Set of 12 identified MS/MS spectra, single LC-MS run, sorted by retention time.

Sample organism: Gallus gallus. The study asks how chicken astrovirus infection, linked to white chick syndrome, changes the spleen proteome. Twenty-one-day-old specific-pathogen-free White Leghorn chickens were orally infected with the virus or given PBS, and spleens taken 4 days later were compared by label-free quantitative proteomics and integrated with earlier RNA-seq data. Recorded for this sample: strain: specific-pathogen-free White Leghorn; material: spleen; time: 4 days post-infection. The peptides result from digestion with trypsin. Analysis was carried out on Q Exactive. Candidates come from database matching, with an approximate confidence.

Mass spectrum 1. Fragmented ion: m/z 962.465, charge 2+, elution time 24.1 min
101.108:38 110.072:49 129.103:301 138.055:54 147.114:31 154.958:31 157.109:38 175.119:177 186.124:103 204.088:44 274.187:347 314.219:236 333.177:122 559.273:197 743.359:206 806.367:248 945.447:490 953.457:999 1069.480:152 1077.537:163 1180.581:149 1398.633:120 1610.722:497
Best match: KGKPDTEVTEDEEYKR, 90%
Marked peaks:
101.108 38 a1
110.072 49 ?
129.103 301 ?
138.055 54 ?
147.114 31 ?
154.958 31 ?
157.109 38 y1-H2O
175.119 177 y1
186.124 103 b2
204.088 44 ?
274.187 347 ?
314.219 236 b3
333.177 122 ?
559.273 197 ?
743.359 206 ?
806.367 248 ?
945.447 490 ?
953.457 999 prec-H2O++
1069.480 152 y8
1077.537 163 ?
1180.581 149 ?
1398.633 120 y11
1610.722 497 y13

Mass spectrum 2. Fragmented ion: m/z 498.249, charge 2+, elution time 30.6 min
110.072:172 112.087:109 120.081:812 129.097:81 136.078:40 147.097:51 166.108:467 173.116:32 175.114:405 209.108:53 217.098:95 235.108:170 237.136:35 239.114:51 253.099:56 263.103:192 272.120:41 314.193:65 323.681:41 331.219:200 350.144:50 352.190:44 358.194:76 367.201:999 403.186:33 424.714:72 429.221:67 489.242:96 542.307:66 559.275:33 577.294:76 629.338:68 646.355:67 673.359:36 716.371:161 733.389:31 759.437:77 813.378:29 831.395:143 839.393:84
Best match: FDSSLDRR, 98%
Marked peaks:
110.072 172 ?
112.087 109 R-NH3 immonium
120.081 812 F immonium
129.097 81 ?
136.078 40 ?
147.097 51 ?
166.108 467 ?
173.116 32 ?
175.114 405 ?
209.108 53 ?
217.098 95 ?
235.108 170 a2
237.136 35 ?
239.114 51 ?
253.099 56 ?
263.103 192 b2
272.120 41 ?
314.193 65 y2-NH3
323.681 41 y5++
331.219 200 y2
350.144 50 ?
352.190 44 ?
358.194 76 y6-H2O++
367.201 999 y6++
403.186 33 ?
424.714 72 y7++
429.221 67 y3-NH3
489.242 96 prec-H2O++
542.307 66 y4-NH3
559.275 33 ?
577.294 76 ?
629.338 68 y5-NH3
646.355 67 y5
673.359 36 ?
716.371 161 y6-NH3
733.389 31 y6
759.437 77 ?
813.378 29 ?
831.395 143 y7-NH3
839.393 84 ?

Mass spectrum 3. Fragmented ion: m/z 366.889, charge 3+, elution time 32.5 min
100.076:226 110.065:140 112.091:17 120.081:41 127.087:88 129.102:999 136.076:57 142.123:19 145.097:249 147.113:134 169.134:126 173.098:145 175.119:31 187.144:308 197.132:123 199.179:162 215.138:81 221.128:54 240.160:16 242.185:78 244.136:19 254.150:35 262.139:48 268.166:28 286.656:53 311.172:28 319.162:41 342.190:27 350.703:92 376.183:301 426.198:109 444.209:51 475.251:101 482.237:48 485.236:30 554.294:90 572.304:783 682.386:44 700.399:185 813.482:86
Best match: ATIIKPVGGDK, 99%
Marked peaks:
100.076 226 ?
110.065 140 ?
112.091 17 ?
120.081 41 ?
127.087 88 ?
129.102 999 y1-H2O
136.076 57 ?
142.123 19 ?
145.097 249 a2
147.113 134 y1
169.134 126 ?
173.098 145 ?
175.119 31 ?
187.144 308 int. TI-CO
197.132 123 ?
199.179 162 ?
215.138 81 int. TI
221.128 54 ?
240.160 16 ?
242.185 78 int. IK
244.136 19 ?
254.150 35 int. PVG
262.139 48 y2
268.166 28 b3-H2O
286.656 53 y6++
311.172 28 int. PVGG
319.162 41 y3
342.190 27 y7-NH3++
350.703 92 y7++
376.183 301 y4
426.198 109 int. PVGGD
444.209 51 ?
475.251 101 y5
482.237 48 ?
485.236 30 ?
554.294 90 y6-H2O
572.304 783 y6
682.386 44 y7-H2O
700.399 185 y7
813.482 86 y8

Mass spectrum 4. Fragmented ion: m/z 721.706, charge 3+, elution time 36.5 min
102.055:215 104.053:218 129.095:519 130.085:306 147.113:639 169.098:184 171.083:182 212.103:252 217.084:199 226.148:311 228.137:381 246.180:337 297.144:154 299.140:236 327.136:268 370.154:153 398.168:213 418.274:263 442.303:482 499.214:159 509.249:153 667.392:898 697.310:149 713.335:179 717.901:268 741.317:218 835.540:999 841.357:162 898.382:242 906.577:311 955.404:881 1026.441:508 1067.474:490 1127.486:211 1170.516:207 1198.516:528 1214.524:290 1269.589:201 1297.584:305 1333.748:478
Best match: AGSEAQNATPNSEAPAPKPVVK, 90%
Marked peaks:
102.055 215 E immonium
104.053 218 ?
129.095 519 ?
130.085 306 y1-NH3
147.113 639 y1
169.098 184 ?
171.083 182 ?
212.103 252 ?
217.084 199 ?
226.148 311 ?
228.137 381 ?
246.180 337 y2
297.144 154 ?
299.140 236 ?
327.136 268 ?
370.154 153 ?
398.168 213 b5-H2O
418.274 263 y8++
442.303 482 y4
499.214 159 int. PNSEA
509.249 153 ?
667.392 898 ?
697.310 149 ?
713.335 179 ?
717.901 268 y14++
741.317 218 ?
835.540 999 y8
841.357 162 ?
898.382 242 ?
906.577 311 y9
955.404 881 ?
1026.441 508 ?
1067.474 490 ?
1127.486 211 ?
1170.516 207 ?
1198.516 528 ?
1214.524 290 ?
1269.589 201 ?
1297.584 305 ?
1333.748 478 y13

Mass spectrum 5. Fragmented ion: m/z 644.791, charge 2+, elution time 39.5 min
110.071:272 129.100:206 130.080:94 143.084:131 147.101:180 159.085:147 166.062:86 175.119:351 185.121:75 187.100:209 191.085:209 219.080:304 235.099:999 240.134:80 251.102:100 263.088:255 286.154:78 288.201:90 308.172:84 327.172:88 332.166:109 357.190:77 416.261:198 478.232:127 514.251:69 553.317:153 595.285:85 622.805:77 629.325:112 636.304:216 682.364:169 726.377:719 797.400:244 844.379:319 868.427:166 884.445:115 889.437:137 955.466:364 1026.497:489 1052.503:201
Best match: C(+45.99)IASADEHQLR, 99%
Marked peaks:
110.071 272 H immonium
129.100 206 ?
130.080 94 ?
143.084 131 ?
147.101 180 ?
159.085 147 ?
166.062 86 ?
175.119 351 y1
185.121 75 ?
187.100 209 ?
191.085 209 ?
219.080 304 ?
235.099 999 ?
240.134 80 ?
251.102 100 ?
263.088 255 b2
286.154 78 ?
288.201 90 y2
308.172 84 ?
327.172 88 ?
332.166 109 ?
357.190 77 ?
416.261 198 y3
478.232 127 y8++
514.251 69 ?
553.317 153 y4
595.285 85 ?
622.805 77 ?
629.325 112 ?
636.304 216 ?
682.364 169 y5
726.377 719 ?
797.400 244 y6
844.379 319 ?
868.427 166 y7
884.445 115 ?
889.437 137 ?
955.466 364 y8
1026.497 489 y9
1052.503 201 ?

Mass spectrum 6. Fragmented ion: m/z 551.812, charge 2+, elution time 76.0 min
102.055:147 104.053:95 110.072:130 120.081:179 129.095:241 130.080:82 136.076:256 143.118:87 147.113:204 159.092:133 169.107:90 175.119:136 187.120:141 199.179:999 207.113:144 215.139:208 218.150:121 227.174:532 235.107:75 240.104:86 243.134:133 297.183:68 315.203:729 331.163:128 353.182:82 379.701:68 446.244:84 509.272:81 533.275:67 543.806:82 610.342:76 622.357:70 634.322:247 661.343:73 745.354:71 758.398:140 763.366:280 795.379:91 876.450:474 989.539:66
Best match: LLLETSMPAK, 99%
Marked peaks:
102.055 147 E immonium
104.053 95 M immonium
110.072 130 ?
120.081 179 ?
129.095 241 ?
130.080 82 ?
136.076 256 ?
143.118 87 ?
147.113 204 y1
159.092 133 ?
169.107 90 ?
175.119 136 ?
187.120 141 ?
199.179 999 a2
207.113 144 ?
215.139 208 int. LE-CO
218.150 121 y2
227.174 532 b2
235.107 75 ?
240.104 86 ?
243.134 133 int. LE
297.183 68 ?
315.203 729 y3
331.163 128 ?
353.182 82 ?
379.701 68 ?
446.244 84 y4
509.272 81 ?
533.275 67 y5
543.806 82 ?
610.342 76 ?
622.357 70 ?
634.322 247 y6
661.343 73 ?
745.354 71 y7-H2O
758.398 140 ?
763.366 280 y7
795.379 91 ?
876.450 474 y8
989.539 66 y9

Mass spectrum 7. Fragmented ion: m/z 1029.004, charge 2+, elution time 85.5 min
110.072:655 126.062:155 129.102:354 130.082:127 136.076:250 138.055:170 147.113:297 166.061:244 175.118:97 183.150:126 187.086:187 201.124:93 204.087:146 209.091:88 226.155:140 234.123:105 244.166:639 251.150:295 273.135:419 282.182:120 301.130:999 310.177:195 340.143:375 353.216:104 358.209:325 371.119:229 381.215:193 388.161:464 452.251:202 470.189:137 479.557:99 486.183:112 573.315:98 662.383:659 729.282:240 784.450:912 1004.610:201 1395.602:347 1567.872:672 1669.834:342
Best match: HYSPEDGPGLDVQPIAAYK, 90%
Marked peaks:
110.072 655 H immonium
126.062 155 ?
129.102 354 y1-H2O
130.082 127 ?
136.076 250 Y immonium
138.055 170 ?
147.113 297 y1
166.061 244 ?
175.118 97 ?
183.150 126 ?
187.086 187 ?
201.124 93 ?
204.087 146 ?
209.091 88 ?
226.155 140 ?
234.123 105 ?
244.166 639 ?
251.150 295 ?
273.135 419 a2
282.182 120 int. PIA
301.130 999 b2
310.177 195 y2
340.143 375 ?
353.216 104 int. PIAA
358.209 325 ?
371.119 229 ?
381.215 193 y3
388.161 464 b3
452.251 202 y4
470.189 137 ?
479.557 99 ?
486.183 112 ?
573.315 98 ?
662.383 659 y6
729.282 240 b6
784.450 912 ?
1004.610 201 ?
1395.602 347 b13
1567.872 672 ?
1669.834 342 y16

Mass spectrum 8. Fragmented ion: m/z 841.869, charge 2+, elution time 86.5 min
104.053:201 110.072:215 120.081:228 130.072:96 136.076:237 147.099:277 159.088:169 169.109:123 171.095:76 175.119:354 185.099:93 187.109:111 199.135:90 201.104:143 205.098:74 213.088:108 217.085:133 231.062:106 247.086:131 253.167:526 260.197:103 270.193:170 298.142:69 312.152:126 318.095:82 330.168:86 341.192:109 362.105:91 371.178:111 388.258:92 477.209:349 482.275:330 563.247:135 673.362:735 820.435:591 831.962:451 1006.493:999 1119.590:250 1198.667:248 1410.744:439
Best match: MDDDSLGEFPVTNSR, 90%
Marked peaks:
104.053 201 M immonium
110.072 215 ?
120.081 228 F immonium
130.072 96 ?
136.076 237 ?
147.099 277 ?
159.088 169 ?
169.109 123 ?
171.095 76 ?
175.119 354 y1
185.099 93 ?
187.109 111 ?
199.135 90 ?
201.104 143 ?
205.098 74 ?
213.088 108 ?
217.085 133 ?
231.062 106 ?
247.086 131 ?
253.167 526 ?
260.197 103 ?
270.193 170 ?
298.142 69 ?
312.152 126 ?
318.095 82 int. DDS
330.168 86 ?
341.192 109 ?
362.105 91 b3
371.178 111 ?
388.258 92 ?
477.209 349 ?
482.275 330 ?
563.247 135 ?
673.362 735 y6
820.435 591 y7
831.962 451 ?
1006.493 999 y9
1119.590 250 y10
1198.667 248 ?
1410.744 439 ?

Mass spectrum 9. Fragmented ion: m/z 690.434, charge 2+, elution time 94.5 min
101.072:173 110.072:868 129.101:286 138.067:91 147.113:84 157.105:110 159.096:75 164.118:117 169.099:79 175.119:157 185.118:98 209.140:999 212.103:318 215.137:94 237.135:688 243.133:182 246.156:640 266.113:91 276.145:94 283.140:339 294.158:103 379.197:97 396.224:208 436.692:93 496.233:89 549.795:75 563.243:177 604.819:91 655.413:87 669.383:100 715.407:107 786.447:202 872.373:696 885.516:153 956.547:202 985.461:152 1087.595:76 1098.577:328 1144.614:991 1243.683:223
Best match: LELAGLKPLQVAK, 90%
Marked peaks:
101.072 173 Q immonium
110.072 868 ?
129.101 286 y1-H2O
138.067 91 ?
147.113 84 y1
157.105 110 ?
159.096 75 ?
164.118 117 ?
169.099 79 ?
175.119 157 ?
185.118 98 ?
209.140 999 ?
212.103 318 ?
215.137 94 a2
237.135 688 ?
243.133 182 b2
246.156 640 ?
266.113 91 ?
276.145 94 ?
283.140 339 ?
294.158 103 ?
379.197 97 ?
396.224 208 ?
436.692 93 ?
496.233 89 ?
549.795 75 ?
563.243 177 ?
604.819 91 ?
655.413 87 y6
669.383 100 ?
715.407 107 ?
786.447 202 ?
872.373 696 ?
885.516 153 ?
956.547 202 ?
985.461 152 ?
1087.595 76 ?
1098.577 328 ?
1144.614 991 ?
1243.683 223 ?
Further peaks fit a co-eluting peptide: NPALLPPDAAPC(+45.99)R, 2+, precursor 690.84. Ions: y1 175.12, b2 212.10, b3 283.14, b4 396.22, y5 563.24, y8 872.37, y9 985.46

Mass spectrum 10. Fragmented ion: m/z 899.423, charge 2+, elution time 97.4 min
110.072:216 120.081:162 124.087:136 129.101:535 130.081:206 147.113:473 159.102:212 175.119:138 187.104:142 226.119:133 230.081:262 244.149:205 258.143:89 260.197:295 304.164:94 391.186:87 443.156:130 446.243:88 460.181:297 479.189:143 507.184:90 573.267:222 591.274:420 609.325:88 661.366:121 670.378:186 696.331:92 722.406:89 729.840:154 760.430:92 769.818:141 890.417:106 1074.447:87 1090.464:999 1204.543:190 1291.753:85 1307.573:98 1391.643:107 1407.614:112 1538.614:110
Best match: DKFNEC(+45.99)GHVLYADIK, 90%
Marked peaks:
110.072 216 H immonium
120.081 162 F immonium
124.087 136 ?
129.101 535 y1-H2O
130.081 206 ?
147.113 473 y1
159.102 212 ?
175.119 138 ?
187.104 142 ?
226.119 133 b2-H2O
230.081 262 ?
244.149 205 ?
258.143 89 ?
260.197 295 y2
304.164 94 ?
391.186 87 ?
443.156 130 ?
446.243 88 ?
460.181 297 ?
479.189 143 ?
507.184 90 ?
573.267 222 ?
591.274 420 ?
609.325 88 y5
661.366 121 ?
670.378 186 ?
696.331 92 ?
722.406 89 y6
729.840 154 ?
760.430 92 ?
769.818 141 b13++
890.417 106 prec-H2O++
1074.447 87 ?
1090.464 999 ?
1204.543 190 ?
1291.753 85 ?
1307.573 98 ?
1391.643 107 ?
1407.614 112 y12
1538.614 110 b13

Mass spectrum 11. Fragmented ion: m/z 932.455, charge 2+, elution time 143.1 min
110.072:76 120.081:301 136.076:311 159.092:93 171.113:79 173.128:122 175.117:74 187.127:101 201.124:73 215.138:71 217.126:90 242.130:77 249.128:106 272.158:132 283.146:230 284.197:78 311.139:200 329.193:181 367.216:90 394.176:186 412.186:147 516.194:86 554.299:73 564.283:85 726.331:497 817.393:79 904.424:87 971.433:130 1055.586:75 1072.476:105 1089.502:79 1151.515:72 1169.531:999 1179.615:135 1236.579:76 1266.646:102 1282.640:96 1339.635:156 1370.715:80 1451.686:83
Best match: YFTLGLPTGSTPLGC(+45.99)YK, 99%
Marked peaks:
110.072 76 ?
120.081 301 F immonium
136.076 311 Y immonium
159.092 93 ?
171.113 79 int. LG
173.128 122 ?
175.117 74 ?
187.127 101 ?
201.124 73 ?
215.138 71 int. TL
217.126 90 ?
242.130 77 ?
249.128 106 ?
272.158 132 int. TLG
283.146 230 a2
284.197 78 int. LGL
311.139 200 b2
329.193 181 ?
367.216 90 ?
394.176 186 b3-H2O
412.186 147 b3
516.194 86 y4
554.299 73 ?
564.283 85 b5-H2O
726.331 497 y6
817.393 79 ?
904.424 87 ?
971.433 130 y9
1055.586 75 ?
1072.476 105 y10
1089.502 79 ?
1151.515 72 y11-H2O
1169.531 999 y11
1179.615 135 ?
1236.579 76 ?
1266.646 102 ?
1282.640 96 ?
1339.635 156 y13
1370.715 80 ?
1451.686 83 ?

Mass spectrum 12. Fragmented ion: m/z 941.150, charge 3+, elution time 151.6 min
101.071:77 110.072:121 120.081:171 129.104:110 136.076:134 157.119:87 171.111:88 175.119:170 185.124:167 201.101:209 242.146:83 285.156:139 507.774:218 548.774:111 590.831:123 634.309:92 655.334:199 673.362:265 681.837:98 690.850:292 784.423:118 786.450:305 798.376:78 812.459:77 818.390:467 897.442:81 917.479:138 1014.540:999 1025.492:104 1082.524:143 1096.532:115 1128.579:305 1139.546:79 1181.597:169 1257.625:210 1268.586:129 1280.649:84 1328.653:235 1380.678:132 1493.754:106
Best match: LGNPSEYAHLVQALAENPMINGEVVR, 99%
Marked peaks:
101.071 77 Q immonium
110.072 121 H immonium
120.081 171 ?
129.104 110 ?
136.076 134 Y immonium
157.119 87 ?
171.111 88 b2
175.119 170 y1
185.124 167 ?
201.101 209 ?
242.146 83 ?
285.156 139 b3
507.774 218 y9++
548.774 111 ?
590.831 123 ?
634.309 92 ?
655.334 199 b12++
673.362 265 y6
681.837 98 b13-H2O++
690.850 292 b13++
784.423 118 ?
786.450 305 y7
798.376 78 ?
812.459 77 ?
818.390 467 ?
897.442 81 ?
917.479 138 y8
1014.540 999 y9
1025.492 104 ?
1082.524 143 b10
1096.532 115 ?
1128.579 305 y10
1139.546 79 ?
1181.597 169 b11
1257.625 210 y11
1268.586 129 ?
1280.649 84 ?
1328.653 235 y12
1380.678 132 b13
1493.754 106 ?